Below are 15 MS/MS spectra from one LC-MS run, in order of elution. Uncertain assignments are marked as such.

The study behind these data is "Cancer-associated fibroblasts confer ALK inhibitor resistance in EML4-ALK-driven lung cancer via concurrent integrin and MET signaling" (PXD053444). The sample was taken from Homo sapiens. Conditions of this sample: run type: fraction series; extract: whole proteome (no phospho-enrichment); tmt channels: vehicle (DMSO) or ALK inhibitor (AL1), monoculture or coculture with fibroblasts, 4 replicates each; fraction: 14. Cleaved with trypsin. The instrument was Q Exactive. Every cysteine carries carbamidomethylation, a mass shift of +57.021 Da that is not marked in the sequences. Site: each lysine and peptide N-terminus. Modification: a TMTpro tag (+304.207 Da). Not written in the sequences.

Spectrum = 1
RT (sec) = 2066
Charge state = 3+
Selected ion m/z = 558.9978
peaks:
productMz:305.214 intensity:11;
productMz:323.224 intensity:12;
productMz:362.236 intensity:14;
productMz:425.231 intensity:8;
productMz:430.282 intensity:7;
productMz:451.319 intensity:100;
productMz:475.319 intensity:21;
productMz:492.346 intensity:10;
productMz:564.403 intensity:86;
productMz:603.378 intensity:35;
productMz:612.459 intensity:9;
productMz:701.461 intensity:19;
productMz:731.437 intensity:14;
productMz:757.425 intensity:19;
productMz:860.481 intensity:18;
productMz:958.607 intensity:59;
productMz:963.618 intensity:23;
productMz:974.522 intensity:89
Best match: GLQQENHLK
Match confidence: 99%
Chemical formula: C61[13C]14H125N17[15N]4O21 | Backbone bonds with an ion: 8 of 8 | Source protein: Ubiquitin-associated and SH3 domain-containing protein B (UBASH3B, Q8TF42) | Protein positions: 484-492 | Stretches of unproven order: none
Labelled peaks: {"451.319": "y1", "564.403": "y2", "701.461": "y3", "362.236": "b1", "475.319": "b2", "603.378": "b3", "731.437": "b4", "860.481": "b5", "974.522": "b6", "305.214": "whole tag"}

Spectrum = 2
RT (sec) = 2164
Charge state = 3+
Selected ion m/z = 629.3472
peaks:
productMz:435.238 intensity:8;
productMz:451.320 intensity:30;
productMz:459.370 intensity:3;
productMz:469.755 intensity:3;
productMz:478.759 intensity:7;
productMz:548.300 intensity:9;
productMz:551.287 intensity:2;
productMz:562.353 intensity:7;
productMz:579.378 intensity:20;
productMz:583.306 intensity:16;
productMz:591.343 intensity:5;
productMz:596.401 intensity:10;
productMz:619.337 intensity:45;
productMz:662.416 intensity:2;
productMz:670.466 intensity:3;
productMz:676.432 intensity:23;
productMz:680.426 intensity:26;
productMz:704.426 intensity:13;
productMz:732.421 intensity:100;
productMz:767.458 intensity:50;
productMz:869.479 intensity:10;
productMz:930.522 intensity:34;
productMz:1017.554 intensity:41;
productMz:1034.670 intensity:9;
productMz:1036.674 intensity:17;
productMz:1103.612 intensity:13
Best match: ENALHSYSTQK
Match confidence: 99%
Chemical formula: C70[13C]14H134N18[15N]4O26 | Backbone bonds with an ion: 9 of 10 | Source protein: TRIO and F-actin-binding protein (TRIOBP, Q9H2D6) | Protein positions: 1903-1913 | Stretches of unproven order: E1-N2
Labelled peaks: {"451.320": "y1", "579.378": "y2", "680.426": "y3", "767.458": "y4", "930.522": "y5", "1017.554": "y6", "548.300": "b2", "619.337": "b3", "732.421": "b4", "869.479": "b5", "478.759": "b6(2+)", "562.353": "y2-NH3", "662.416": "y3-H2O", "469.755": "b6-H2O(2+)", "551.287": "b7-H2O(2+)", "591.343": "a3", "704.426": "a4"}

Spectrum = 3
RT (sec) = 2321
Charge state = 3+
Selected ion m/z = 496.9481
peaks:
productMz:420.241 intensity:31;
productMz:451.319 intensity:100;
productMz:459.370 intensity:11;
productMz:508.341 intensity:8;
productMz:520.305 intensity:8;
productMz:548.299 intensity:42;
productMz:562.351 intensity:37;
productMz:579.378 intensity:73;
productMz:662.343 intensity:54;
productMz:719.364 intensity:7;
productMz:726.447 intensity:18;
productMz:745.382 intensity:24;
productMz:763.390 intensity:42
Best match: DQNTFQK
Match confidence: 99%
Chemical formula: C53[13C]14H107N13[15N]4O20 | Backbone bonds with an ion: 6 of 6 | Source protein: FAST kinase domain-containing protein 4 (TBRG4, Q969Z0) | Protein positions: 447-453 | Stretches of unproven order: none
Labelled peaks: {"451.319": "y1", "579.378": "y2", "726.447": "y3", "420.241": "b1", "548.299": "b2", "662.343": "b3", "763.390": "b4", "562.351": "y2-NH3", "745.382": "b4-H2O", "520.305": "a2"}

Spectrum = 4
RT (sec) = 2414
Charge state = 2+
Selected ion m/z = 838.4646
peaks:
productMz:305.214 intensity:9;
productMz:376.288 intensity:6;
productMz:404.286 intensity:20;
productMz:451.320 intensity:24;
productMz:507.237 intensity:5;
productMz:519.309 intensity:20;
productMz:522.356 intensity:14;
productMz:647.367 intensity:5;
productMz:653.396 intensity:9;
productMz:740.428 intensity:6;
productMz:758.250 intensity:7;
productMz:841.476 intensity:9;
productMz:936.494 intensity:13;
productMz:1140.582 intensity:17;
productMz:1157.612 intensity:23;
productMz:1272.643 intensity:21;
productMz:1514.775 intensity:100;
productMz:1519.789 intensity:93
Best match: VDQSTTSMAK
Match confidence: 99%
Chemical formula: C58[13C]14H124N14[15N]4O24S | Backbone bonds with an ion: 8 of 9 | Source protein: Inhibitor of nuclear factor kappa-B kinase-interacting protein (IKBIP, Q70UQ0) | Protein positions: 157-166 | Stretches of unproven order: S4-T5
Labelled peaks: {"451.320": "y1", "522.356": "y2", "653.396": "y3", "740.428": "y4", "841.476": "y5", "1157.612": "y8", "1272.643": "y9", "404.286": "b1", "519.309": "b2", "647.367": "b3", "936.494": "b6", "1140.582": "y8-NH3", "376.288": "a1", "305.214": "whole tag"}

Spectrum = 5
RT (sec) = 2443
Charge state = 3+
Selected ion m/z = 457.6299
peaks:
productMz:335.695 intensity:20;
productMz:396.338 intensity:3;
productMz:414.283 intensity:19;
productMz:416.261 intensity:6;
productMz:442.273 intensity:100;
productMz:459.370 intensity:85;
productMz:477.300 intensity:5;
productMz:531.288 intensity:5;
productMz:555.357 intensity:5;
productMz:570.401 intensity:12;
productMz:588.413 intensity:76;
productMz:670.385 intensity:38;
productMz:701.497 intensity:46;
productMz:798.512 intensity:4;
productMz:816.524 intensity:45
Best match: LLLGDLAPVR
Match confidence: 70%
Labelled peaks: {"442.273": "y4", "555.357": "y5", "670.385": "y6", "335.695": "y6(2+)", "477.300": "y9(2+)", "701.497": "b4", "816.524": "b5", "798.512": "b5-H2O"}

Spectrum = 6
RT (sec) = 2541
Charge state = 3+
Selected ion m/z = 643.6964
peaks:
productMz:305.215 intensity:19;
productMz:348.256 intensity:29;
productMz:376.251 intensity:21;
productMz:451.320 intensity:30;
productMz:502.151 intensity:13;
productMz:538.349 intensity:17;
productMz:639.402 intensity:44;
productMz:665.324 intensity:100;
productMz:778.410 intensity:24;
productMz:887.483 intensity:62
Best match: ACEIRDQITSK
Match confidence: 99%
Chemical formula: C69[13C]14H143N19[15N]4O26S | Backbone bonds with an ion: 6 of 10 | Source protein: DNA repair protein RAD50 (RAD50, Q92878) | Protein positions: 220-230 | Stretches of unproven order: C2-E3, R5-I8
Labelled peaks: {"451.320": "y1", "538.349": "y2", "639.402": "y3", "376.251": "b1", "665.324": "b3", "778.410": "b4", "348.256": "a1", "305.215": "whole tag"}

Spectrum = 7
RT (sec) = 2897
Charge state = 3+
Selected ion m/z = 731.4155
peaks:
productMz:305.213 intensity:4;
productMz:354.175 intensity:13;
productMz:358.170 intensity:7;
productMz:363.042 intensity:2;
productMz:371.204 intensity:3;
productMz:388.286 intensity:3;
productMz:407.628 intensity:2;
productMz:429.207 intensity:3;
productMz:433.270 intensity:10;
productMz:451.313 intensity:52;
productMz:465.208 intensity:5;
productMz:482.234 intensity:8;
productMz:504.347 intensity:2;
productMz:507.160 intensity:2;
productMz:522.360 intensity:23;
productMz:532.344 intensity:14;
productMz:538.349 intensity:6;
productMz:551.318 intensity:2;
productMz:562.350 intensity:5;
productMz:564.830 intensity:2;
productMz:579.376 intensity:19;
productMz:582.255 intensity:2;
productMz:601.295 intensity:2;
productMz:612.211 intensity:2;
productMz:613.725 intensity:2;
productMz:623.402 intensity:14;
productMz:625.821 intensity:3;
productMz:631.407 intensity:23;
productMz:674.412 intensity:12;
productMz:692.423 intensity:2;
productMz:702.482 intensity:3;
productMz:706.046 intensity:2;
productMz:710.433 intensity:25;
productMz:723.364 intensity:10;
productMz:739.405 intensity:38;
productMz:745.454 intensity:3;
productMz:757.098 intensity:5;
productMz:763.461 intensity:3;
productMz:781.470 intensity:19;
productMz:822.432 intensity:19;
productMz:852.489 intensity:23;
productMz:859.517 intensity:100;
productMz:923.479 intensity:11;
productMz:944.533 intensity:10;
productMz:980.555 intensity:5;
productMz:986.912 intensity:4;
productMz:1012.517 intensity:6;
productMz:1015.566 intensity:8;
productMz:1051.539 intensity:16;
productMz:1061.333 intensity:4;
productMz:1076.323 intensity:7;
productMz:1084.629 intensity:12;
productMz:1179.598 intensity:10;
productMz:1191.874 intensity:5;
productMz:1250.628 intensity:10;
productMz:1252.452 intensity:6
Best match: QVVVEPQQQLCQK
Match confidence: 99%
Chemical formula: C83[13C]14H164N22[15N]4O28S | Backbone bonds with an ion: 10 of 12 | Source protein: Aryl hydrocarbon receptor (AHR, P35869) | Protein positions: 629-641 | Stretches of unproven order: V4-E5, P6-Q7
Labelled peaks: {"451.313": "y1", "579.376": "y2", "739.405": "y3", "852.489": "y4", "980.555": "y5", "433.270": "b1", "532.344": "b2", "631.407": "b3", "859.517": "b5", "1084.629": "b7", "562.350": "y2-NH3", "723.364": "y9-NH3(2+)", "822.432": "y11-NH3(2+)", "504.347": "a2", "354.175": "int. PQQ", "482.234": "int. PQQQ", "305.213": "whole tag"}

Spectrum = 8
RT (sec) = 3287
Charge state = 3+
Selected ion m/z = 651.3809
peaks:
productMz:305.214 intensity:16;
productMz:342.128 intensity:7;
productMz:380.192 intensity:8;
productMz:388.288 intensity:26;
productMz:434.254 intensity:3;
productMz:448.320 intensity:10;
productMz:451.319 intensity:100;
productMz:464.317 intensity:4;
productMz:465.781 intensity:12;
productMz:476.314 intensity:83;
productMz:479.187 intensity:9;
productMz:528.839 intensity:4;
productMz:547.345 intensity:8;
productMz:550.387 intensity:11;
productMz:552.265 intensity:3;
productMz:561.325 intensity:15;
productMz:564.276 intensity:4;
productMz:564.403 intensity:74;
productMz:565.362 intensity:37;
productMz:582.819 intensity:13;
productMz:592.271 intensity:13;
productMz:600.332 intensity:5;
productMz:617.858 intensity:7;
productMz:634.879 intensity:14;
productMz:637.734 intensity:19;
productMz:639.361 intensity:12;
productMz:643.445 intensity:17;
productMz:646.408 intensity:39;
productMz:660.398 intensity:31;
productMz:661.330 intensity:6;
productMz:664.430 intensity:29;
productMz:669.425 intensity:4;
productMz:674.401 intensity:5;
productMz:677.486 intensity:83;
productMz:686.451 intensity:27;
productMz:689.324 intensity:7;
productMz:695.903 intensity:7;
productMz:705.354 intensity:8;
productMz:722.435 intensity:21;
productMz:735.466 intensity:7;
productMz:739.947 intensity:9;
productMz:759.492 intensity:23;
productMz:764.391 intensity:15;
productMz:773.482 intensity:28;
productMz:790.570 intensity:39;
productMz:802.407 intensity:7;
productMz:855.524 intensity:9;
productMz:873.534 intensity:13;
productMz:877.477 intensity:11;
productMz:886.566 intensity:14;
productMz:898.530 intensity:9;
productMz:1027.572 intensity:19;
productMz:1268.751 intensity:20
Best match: ELVLNGADTAVNK
Match confidence: 99%
Chemical formula: C73[13C]14H148N18[15N]4O27 | Backbone bonds with an ion: 9 of 12 | Source protein: Probable E3 ubiquitin-protein ligase HERC4 (HERC4, Q5GLZ8) | Protein positions: 878-890 | Stretches of unproven order: G6-T9
Labelled peaks: {"451.319": "y1", "565.362": "y2", "664.430": "y3", "735.466": "y4", "434.254": "b1", "547.345": "b2", "646.408": "b3", "759.492": "b4", "873.534": "b5", "855.524": "b5-H2O", "305.214": "whole tag"}

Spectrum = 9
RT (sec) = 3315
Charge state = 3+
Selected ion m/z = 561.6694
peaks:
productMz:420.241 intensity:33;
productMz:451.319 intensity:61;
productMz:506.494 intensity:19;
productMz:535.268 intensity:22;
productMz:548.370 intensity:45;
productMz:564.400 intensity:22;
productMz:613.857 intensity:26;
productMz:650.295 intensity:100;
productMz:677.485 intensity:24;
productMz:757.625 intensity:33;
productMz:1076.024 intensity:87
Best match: DDDISRLLK
Match confidence: 99%
Chemical formula: C61[13C]14H129N15[15N]4O23 | Backbone bonds with an ion: 6 of 8 | Source protein: Exocyst complex component 4 (EXOC4, Q96A65) | Protein positions: 642-650 | Stretches of unproven order: I4-R6
Labelled peaks: {"451.319": "y1", "564.400": "y2", "677.485": "y3", "420.241": "b1", "535.268": "b2", "650.295": "b3"}

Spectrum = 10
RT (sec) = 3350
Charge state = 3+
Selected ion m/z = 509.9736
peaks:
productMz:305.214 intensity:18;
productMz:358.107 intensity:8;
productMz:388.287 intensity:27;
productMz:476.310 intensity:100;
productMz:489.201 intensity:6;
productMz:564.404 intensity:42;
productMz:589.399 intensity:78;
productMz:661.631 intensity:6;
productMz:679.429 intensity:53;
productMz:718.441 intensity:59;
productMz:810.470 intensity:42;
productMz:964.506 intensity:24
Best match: SVINMDIK
Match confidence: 90%
Chemical formula: C55[13C]14H120N12[15N]4O19S | Backbone bonds with an ion: 3 of 7 | Source protein: Protein ECT2 (ECT2, Q9H8V3) | Protein positions: 97-104 | Stretches of unproven order: S1-N4, I7-K8
Labelled peaks: {"564.404": "y2", "679.429": "y3", "810.470": "y4", "718.441": "b4", "964.506": "b6", "305.214": "whole tag"}

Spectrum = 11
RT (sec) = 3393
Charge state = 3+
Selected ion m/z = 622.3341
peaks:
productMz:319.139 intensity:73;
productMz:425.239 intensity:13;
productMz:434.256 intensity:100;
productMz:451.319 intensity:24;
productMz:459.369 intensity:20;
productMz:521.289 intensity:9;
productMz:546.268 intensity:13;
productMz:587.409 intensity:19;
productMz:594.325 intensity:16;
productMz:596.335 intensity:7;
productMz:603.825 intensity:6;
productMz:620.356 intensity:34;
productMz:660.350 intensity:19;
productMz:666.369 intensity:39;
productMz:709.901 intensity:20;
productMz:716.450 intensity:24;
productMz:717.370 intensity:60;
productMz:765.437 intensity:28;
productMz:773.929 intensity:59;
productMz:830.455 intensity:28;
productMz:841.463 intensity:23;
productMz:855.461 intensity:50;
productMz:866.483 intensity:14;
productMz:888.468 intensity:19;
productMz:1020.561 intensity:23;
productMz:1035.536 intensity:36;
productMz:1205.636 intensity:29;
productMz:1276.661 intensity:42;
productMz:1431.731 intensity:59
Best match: EPEGIFSRVVQYH
Match confidence: 99%
Chemical formula: C79[13C]7H130N20[15N]2O24 | Backbone bonds with an ion: 9 of 12 | Source protein: Large ribosomal subunit protein bL20m (MRPL20, Q9BYC9) | Protein positions: 137-149 | Stretches of unproven order: P2-E3, S7-V9
Labelled peaks: {"319.139": "y2", "546.268": "y4", "888.468": "y7", "1035.536": "y8", "1205.636": "y10", "1431.731": "y12", "434.256": "b1", "660.350": "b3", "717.370": "b4", "830.455": "b5", "709.901": "b10(2+)", "773.929": "b11(2+)", "855.461": "b12(2+)"}

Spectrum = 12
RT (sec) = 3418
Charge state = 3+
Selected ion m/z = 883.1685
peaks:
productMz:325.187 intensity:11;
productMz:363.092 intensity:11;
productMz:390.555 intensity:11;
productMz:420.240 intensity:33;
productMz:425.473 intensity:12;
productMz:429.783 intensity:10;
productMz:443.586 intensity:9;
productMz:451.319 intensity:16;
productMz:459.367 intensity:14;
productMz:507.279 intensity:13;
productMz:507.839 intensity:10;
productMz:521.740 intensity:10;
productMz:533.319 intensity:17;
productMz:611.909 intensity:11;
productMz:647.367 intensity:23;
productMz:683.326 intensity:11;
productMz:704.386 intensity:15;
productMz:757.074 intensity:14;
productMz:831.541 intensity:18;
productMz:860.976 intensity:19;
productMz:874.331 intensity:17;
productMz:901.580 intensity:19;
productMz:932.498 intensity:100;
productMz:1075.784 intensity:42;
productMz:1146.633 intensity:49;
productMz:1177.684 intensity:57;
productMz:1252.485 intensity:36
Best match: DLNGIDLTPVQDTPVASRK
Match confidence: 90%
Chemical formula: C103[13C]14H197N27[15N]4O37 | Backbone bonds with an ion: 8 of 18 | Source protein: Axin interactor, dorsalization-associated protein (AIDA, Q96BJ3) | Protein positions: 195-213 | Stretches of unproven order: I5-D6, L7-T8, P9-Q11, D12-R18
Labelled peaks: {"451.319": "y1", "1177.684": "y8", "420.240": "b1", "533.319": "b2", "647.367": "b3", "704.386": "b4", "932.498": "b6", "1146.633": "b8", "325.187": "int. PVQ"}

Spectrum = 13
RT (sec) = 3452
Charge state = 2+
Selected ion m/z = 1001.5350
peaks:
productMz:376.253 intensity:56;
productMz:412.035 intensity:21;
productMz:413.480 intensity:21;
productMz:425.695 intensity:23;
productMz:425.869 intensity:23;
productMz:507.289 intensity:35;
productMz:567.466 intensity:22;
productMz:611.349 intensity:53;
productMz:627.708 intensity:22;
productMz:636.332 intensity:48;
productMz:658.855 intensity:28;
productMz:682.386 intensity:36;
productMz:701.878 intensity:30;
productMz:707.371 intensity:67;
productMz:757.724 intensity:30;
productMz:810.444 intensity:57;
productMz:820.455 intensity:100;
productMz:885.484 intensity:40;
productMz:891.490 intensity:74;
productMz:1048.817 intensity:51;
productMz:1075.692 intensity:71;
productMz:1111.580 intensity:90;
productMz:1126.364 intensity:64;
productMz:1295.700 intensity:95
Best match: AMEALATAEQACK
Match confidence: 99%
Chemical formula: C72[13C]14H146N18[15N]4O27S2 | Backbone bonds with an ion: 9 of 12 | Source protein: Ribosome-binding protein 1 (RRBP1, Q9P2E9) | Protein positions: 1027-1039 | Stretches of unproven order: T7-E9, C12-K13
Labelled peaks: {"611.349": "y2", "682.386": "y3", "810.444": "y4", "1111.580": "y7", "1295.700": "y9", "376.253": "b1", "507.289": "b2", "636.332": "b3", "707.371": "b4", "820.455": "b5", "891.490": "b6"}

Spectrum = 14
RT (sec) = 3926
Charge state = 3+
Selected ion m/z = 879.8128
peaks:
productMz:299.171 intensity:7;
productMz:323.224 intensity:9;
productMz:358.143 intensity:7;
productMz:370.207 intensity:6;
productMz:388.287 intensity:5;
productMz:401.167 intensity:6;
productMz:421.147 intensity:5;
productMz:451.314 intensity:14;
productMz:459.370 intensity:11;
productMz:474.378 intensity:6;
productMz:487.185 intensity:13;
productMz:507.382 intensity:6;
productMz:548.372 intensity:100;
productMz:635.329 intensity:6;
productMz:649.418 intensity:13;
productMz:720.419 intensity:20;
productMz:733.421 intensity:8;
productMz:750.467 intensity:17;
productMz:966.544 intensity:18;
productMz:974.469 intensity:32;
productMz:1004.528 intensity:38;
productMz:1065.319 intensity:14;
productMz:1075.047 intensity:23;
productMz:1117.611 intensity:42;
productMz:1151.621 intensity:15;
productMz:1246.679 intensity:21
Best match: NSEAQAVIQGALNASETTPK
Match confidence: 90%
Chemical formula: C100[13C]14H191N27[15N]4O39 | Backbone bonds with an ion: 9 of 19 | Source protein: Neuron navigator 1 (NAV1, Q8NEY1) | Protein positions: 1153-1172 | Stretches of unproven order: N1-E3, A4-V7, Q9-L12, N13-A14, S15-E16
Labelled peaks: {"451.314": "y1", "548.372": "y2", "649.418": "y3", "750.467": "y4", "966.544": "y6", "1151.621": "y8", "635.329": "b3", "1004.528": "b7", "1117.611": "b8", "1246.679": "y9-H2O", "299.171": "int. QAV", "370.207": "int. AQAV"}

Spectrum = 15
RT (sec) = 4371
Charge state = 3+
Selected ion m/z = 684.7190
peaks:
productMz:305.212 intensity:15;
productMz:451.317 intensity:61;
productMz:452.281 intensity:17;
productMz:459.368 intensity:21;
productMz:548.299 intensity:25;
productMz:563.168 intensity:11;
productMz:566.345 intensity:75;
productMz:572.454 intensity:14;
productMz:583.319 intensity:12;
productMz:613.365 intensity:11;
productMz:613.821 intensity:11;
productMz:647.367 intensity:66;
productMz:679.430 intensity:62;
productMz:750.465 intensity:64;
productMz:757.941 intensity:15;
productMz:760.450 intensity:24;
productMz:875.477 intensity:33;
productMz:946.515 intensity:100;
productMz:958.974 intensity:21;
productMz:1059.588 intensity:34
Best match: NEVIDALNEAIDK
Match confidence: 99%
Chemical formula: C77[13C]14H152N18[15N]4O30 | Backbone bonds with an ion: 10 of 12 | Source protein: DNA ligase 4 (LIG4, P49917) | Protein positions: 412-424 | Stretches of unproven order: N1-E2, N8-E9
Labelled peaks: {"451.317": "y1", "566.345": "y2", "679.430": "y3", "750.465": "y4", "548.299": "b2", "647.367": "b3", "760.450": "b4", "875.477": "b5", "946.515": "b6", "1059.588": "b7", "305.212": "whole tag"}